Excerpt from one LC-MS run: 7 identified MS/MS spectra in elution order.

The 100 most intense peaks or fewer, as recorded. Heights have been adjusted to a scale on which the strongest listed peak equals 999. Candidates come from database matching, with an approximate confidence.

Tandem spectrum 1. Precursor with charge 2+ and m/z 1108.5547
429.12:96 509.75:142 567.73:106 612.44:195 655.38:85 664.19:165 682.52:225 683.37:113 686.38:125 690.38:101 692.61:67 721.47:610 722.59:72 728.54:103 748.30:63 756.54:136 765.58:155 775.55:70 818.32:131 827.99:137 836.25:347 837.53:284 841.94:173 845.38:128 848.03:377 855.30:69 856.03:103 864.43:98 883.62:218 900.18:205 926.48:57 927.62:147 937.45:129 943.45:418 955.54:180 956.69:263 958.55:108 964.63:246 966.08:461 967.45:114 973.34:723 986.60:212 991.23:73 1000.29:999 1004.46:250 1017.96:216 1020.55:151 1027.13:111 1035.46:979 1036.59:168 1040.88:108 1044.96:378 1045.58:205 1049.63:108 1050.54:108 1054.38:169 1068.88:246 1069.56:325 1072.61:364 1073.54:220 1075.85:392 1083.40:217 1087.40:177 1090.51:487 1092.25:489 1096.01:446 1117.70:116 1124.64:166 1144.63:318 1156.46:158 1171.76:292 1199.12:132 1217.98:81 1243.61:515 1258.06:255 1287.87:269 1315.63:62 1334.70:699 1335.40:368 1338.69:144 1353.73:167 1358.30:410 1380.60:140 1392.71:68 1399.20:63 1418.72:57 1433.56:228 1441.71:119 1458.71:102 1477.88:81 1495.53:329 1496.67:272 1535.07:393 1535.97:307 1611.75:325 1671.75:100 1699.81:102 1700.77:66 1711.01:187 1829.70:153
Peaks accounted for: 721.47 y_7, 1072.61 y_10, 1171.76 y_11, 1334.70 y_12, 1433.56 y_13, 1535.07 y_14, 1671.75 y_15, 682.52 b_7, 1045.58 b_10, 1144.63 b_11, 1243.61 b_12, 1380.60 b_13, 1495.53 b_14, 748.30 b_14(2+), 1699.81 b_16, 943.45 b_18(2+), 1000.29 b_19(2+), 1035.46 b_20(2+), 955.54 y_9-H2O, 864.43 b_9-H2O, 1477.88 b_14-H2O, 991.23 b_19-H2O(2+), 664.19 y_6 or b_7-H2O, 836.25 y_8 or y_15(2+), 973.34 y_9 or y_18(2+), 683.37 b_7 13C, 722.59 y_7 13C, 1073.54 y_10 13C, 1496.67 b_14 13C, 1535.97 y_14 13C, 1700.77 b_16 13C
Sequence: TGISEGHTVYVVHDGFEGLAK
ID confidence: confident, 99%
Precursor mass error: +1.8 ppm | Source protein: ATP-dependent 6-phosphofructokinase, liver type (Pfkl, P30835) | Species: Rattus norvegicus | Residues whose order the peaks leave open: T1-G6, G15-F16, E17-G18

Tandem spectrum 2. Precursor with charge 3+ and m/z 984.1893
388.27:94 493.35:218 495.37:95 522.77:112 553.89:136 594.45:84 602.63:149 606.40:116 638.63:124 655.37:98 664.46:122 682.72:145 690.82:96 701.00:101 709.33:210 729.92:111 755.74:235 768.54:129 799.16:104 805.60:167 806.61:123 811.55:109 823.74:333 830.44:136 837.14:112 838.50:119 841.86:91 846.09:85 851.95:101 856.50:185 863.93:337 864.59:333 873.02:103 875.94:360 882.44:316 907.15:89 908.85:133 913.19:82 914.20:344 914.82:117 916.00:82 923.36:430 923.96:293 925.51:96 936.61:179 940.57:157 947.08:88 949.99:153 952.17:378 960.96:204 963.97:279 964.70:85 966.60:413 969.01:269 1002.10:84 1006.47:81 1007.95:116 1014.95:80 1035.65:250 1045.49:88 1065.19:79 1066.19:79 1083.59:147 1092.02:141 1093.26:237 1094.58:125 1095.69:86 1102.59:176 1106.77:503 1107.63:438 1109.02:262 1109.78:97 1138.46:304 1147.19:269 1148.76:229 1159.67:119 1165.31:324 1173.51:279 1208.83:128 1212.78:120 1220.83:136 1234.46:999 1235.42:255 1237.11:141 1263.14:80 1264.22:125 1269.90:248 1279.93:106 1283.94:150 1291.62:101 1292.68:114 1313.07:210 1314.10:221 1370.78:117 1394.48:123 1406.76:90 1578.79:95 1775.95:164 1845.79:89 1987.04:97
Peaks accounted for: 655.37 y_6, 768.54 y_7, 1106.77 y_11, 553.89 y_11(2+), 1406.76 y_14, 1045.49 y_22(2+), 1109.02 y_24(2+), 1173.51 y_26(2+), 493.35 b_4, 606.40 b_5, 805.60 b_8, 1006.47 b_11, 709.33 b_16(2+), 837.14 b_18(2+), 923.36 b_20(2+), 1035.65 b_23(2+), 1092.02 b_24(2+), 1148.76 b_25(2+), 1212.78 b_26(2+), 1263.14 b_27(2+), 1291.62 b_28(2+), 914.20 b_20-H2O(2+), 863.93 b_19-H2O(2+) or b_19-NH3(2+), 1107.63 y_11 13C
Sequence: HELLLGAAGSGPGAGQQQATPGALLQTGPPR
ID confidence: confident, 99%
Precursor mass error: +1.4 ppm | Source protein: U5 small nuclear ribonucleoprotein 40 kDa protein (Snrnp40, D4A944) | Species: Rattus norvegicus | Residues whose order the peaks leave open: H1-L4, G6-A7, S10-G11, P12-Q16, A19-T20, P21-A23, P29-R31

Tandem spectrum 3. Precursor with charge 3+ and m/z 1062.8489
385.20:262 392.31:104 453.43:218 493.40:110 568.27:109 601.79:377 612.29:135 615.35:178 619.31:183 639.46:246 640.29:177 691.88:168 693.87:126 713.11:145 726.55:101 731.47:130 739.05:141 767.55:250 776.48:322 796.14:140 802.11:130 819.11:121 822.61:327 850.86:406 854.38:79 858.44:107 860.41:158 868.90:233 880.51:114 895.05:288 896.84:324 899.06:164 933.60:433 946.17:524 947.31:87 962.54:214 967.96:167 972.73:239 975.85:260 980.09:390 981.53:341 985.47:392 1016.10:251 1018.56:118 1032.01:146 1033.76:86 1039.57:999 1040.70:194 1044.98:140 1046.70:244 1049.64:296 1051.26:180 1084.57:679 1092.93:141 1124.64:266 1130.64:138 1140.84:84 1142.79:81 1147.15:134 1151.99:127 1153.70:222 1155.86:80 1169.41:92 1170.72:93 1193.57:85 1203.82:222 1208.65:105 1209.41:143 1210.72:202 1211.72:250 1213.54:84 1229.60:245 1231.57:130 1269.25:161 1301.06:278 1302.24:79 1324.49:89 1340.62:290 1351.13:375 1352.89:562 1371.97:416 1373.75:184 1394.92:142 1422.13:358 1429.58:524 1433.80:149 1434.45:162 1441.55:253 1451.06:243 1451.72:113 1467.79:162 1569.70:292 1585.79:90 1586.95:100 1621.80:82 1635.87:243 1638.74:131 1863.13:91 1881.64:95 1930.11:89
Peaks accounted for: 619.31 y_5, 1209.41 y_10, 819.11 y_13(2+), 980.09 y_16(2+), 1301.06 y_24(2+), 1084.57 b_12, 868.90 b_18(2+), 1441.55 b_28(2+), 568.27 b_6-H2O
Sequence: SRSPGTPAGEGSGSPPKWQIGEQEFEALMR
ID confidence: probable, 90%
Precursor mass error: +1.5 ppm | Source protein: Alpha-adducin (Add1, Q63028) | Species: Rattus norvegicus | Residues whose order the peaks leave open: S1-T6, P7-S12, G13-S14, P15-K17, Q19-I20, G21-F25, E26-L28, M29-R30

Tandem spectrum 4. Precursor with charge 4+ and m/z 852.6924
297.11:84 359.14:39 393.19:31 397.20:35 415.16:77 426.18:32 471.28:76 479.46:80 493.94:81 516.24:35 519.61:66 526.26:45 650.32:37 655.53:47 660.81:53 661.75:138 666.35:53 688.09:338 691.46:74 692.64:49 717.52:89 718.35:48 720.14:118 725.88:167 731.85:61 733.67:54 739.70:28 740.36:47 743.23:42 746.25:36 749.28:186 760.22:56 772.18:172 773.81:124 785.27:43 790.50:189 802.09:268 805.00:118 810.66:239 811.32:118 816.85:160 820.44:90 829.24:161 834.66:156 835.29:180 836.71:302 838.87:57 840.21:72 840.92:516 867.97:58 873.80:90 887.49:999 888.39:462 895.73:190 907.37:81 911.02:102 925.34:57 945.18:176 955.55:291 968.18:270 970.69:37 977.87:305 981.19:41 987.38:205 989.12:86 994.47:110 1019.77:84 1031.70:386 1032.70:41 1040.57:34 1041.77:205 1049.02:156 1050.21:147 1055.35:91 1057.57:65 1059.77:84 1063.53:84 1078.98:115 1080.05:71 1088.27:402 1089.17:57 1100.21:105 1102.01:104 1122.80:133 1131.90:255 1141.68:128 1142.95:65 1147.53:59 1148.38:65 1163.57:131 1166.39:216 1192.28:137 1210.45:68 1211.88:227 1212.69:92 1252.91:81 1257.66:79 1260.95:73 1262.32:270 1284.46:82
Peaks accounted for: 479.46 y_4, 691.46 y_6, 790.50 y_7, 887.49 y_8, 493.94 y_9(2+), 811.32 y_21(3+), 717.52 b_12(2+), 1031.70 b_17(2+), 688.09 b_17(3+), 1088.27 b_18(2+), 725.88 b_18(3+), 1131.90 b_19(2+), 1211.88 b_20(2+), 415.16 b_3-H2O, 1122.80 b_19-H2O(2+), 820.44 a_7, 773.81 b_13(2+) or y_20(3+), 888.39 y_8 13C
Sequence: RFEETGQELTELLEEEKLSC(+57.02)VPVLVFANK
ID confidence: confident, 99%
Precursor mass error: +2.2 ppm | Source protein: ADP-ribosylation factor-like protein 3 (Arl3, P37996) | Species: Rattus norvegicus | Residues whose order the peaks leave open: R1-E8, L9-L12, L13-K17, L24-V25, F26-K29

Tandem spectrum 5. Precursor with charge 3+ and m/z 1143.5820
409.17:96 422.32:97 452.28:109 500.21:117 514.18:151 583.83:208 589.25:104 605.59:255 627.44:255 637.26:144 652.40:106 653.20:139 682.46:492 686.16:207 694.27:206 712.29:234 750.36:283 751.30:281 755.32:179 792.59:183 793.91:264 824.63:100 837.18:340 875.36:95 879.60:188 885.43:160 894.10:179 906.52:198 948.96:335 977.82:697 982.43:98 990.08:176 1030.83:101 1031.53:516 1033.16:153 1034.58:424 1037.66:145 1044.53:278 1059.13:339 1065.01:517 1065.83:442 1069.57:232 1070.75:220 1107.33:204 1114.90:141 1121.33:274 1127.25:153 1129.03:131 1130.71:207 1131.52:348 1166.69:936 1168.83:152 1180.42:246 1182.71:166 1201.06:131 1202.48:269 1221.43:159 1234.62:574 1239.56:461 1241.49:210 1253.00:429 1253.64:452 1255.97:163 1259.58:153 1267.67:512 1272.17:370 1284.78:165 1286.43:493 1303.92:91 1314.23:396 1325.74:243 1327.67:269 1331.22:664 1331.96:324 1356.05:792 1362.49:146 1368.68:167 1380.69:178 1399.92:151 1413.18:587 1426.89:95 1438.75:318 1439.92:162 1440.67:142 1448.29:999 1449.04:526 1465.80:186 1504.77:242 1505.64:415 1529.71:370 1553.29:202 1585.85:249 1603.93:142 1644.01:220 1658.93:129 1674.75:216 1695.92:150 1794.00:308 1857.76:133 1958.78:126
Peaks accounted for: 682.46 y_6, 1069.57 y_10, 1166.69 y_11, 583.83 y_11(2+), 1253.64 y_12, 627.44 y_12(2+), 1585.85 y_15, 793.91 y_15(2+), 837.18 y_16(2+), 894.10 y_17(2+), 1065.01 y_20(2+), 1129.03 y_21(2+), 1331.22 y_24(2+), 1413.18 y_25(2+), 1448.29 y_26(2+), 1504.77 y_27(2+), 1529.71 b_13, 1031.53 b_18(2+), 1180.42 b_21(2+), 948.96 b_26(3+), 792.59 y_7-H2O, 750.36 b_7-H2O
Sequence: AFAMIAYKFEEDIINSMSNSPATSKPPVTLR
ID confidence: confident, 99%
Precursor mass error: +2.5 ppm | Residues whose order the peaks leave open: A1-M4, K8-E10, D12-I13, M17-S18, A22-K25, P27-R31

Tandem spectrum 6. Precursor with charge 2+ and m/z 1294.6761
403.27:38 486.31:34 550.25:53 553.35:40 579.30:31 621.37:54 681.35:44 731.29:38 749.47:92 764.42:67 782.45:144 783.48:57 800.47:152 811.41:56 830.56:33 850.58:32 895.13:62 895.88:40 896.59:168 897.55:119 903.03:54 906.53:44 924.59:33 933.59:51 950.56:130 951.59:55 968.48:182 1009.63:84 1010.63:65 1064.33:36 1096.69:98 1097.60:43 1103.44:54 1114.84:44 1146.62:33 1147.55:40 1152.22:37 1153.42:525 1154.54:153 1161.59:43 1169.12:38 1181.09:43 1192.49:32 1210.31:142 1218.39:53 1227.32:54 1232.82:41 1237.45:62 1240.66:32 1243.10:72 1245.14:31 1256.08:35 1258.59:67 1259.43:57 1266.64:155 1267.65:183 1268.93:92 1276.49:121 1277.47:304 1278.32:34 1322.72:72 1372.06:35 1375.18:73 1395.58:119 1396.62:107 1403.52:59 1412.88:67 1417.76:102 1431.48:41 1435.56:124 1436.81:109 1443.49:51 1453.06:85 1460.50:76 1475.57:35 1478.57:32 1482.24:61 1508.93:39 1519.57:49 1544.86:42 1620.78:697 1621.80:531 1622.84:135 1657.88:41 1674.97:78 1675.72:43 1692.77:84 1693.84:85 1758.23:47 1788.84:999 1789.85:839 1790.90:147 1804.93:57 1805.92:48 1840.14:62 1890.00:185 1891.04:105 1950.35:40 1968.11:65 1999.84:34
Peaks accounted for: 403.27 y_3, 550.25 y_4, 621.37 y_5, 749.47 y_6, 896.59 y_7, 1096.69 y_9, 1153.42 y_10, 1266.64 y_11, 1395.58 y_12, 1620.78 y_14, 1788.84 y_16, 895.13 y_16(2+), 1890.00 y_17, 800.47 b_8, 968.48 b_10, 1322.72 b_13, 1435.56 b_14, 1692.77 b_17, 1968.11 b_19, 731.29 y_6-H2O, 1999.84 y_18-H2O, 553.35 b_6-H2O, 681.35 b_7-H2O, 782.45 b_8-H2O, 950.56 b_10-H2O, 1417.76 b_14-H2O, 1475.57 b_15-NH3, 1009.63 y_8 or y_18(2+), 1097.60 y_9 13C, 1154.54 y_10 13C, 1396.62 y_12 13C, 1621.80 y_14 13C, 1693.84 b_17 13C, 1789.85 y_16 13C, 1891.04 y_17 13C
Sequence: GLLTGEQTPAPQELGSLFQAFVER
ID confidence: confident, 99%
Precursor mass error: +3.6 ppm | Source protein: Secernin-2 (Scrn2, Q6AYR8) | Species: Rattus norvegicus | Residues whose order the peaks leave open: G1-Q7, P9-A10, P11-Q12, S16-L17, V22-R24

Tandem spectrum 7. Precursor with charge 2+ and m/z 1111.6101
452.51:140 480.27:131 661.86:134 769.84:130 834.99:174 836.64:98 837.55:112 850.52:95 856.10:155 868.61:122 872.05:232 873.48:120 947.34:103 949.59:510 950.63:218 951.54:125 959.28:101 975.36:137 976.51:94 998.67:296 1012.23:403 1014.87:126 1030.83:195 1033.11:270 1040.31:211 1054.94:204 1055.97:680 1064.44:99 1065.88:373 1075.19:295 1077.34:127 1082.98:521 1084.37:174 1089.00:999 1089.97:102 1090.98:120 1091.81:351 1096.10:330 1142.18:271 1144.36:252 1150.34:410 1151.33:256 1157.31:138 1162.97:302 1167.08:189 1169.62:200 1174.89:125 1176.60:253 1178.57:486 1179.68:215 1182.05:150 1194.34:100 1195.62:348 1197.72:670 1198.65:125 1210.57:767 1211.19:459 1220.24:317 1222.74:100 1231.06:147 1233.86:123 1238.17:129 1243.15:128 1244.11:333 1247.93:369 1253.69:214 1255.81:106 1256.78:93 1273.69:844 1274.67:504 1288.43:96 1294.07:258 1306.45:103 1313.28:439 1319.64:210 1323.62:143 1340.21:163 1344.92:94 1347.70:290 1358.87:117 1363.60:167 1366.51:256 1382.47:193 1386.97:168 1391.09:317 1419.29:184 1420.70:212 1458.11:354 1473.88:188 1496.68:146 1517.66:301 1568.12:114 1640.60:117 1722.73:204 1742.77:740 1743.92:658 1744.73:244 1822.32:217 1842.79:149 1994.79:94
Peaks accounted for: 1176.60 y_10, 1273.69 y_11, 1386.97 y_12, 1742.77 y_15, 872.05 y_15(2+), 480.27 b_5, 836.64 b_8, 949.59 b_9, 950.63 b_9 13C, 1274.67 y_11 13C, 1743.92 y_15 13C
Sequence: IPGIVPMQIPSPEVFEDLIK
ID confidence: probable, 90%
Precursor mass error: -0.5 ppm | Source protein: Retinol-binding protein 3 (Rbp3, G3V8Q4) | Species: Rattus norvegicus | Residues whose order the peaks leave open: I1-V5, P6-Q8, S11-K20

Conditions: The sample originates from Rattus norvegicus. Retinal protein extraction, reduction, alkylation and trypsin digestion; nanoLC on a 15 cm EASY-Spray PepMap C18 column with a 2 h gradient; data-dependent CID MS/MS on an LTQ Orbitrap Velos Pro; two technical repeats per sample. The sample: strain: Brown Norway; material: retina. Digested with trypsin. The measurements were made on LTQ Orbitrap Velos. Fragment masses are of low resolution, good to about 0.5 m/z.